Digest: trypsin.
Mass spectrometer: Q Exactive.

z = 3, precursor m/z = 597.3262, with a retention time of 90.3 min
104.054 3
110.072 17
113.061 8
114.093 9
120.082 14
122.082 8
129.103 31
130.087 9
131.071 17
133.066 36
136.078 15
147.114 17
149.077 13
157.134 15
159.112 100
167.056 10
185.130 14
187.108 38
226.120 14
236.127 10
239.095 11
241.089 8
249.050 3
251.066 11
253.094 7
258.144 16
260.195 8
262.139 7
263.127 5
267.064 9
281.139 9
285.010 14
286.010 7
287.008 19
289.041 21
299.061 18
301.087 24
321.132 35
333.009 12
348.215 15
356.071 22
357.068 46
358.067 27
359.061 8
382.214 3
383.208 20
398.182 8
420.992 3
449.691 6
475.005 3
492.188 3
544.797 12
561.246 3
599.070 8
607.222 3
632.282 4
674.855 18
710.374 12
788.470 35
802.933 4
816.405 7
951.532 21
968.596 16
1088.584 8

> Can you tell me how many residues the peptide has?
Length: 16 residues.

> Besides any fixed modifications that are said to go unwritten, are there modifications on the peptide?
No.

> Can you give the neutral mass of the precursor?
1788.957 Da, calculated as (m/z − 1.00728) × 3.

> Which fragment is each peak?
Imm-H 110.072, Imm-F 120.082, y1-H2O 129.103, y1-NH3 130.087, Imm-Y 136.078, y1 147.114, a2 159.112, b2 187.108, b3 258.144, y2 260.195, int. PYH 398.182, y9++ 544.797, int. PYHY 561.246, y11++ 674.855, y12++ 710.374, y7 788.470, y8 951.532, y9 1088.584

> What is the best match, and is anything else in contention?
* SVAIAPYHYPANVFIK, probability 0.99

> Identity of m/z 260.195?
That's y2 at m/z 260.195, in other words the last 2 residues (IK), charge 1+.

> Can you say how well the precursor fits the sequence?
Error +0.3 ppm vs. calculated m/z 597.3260.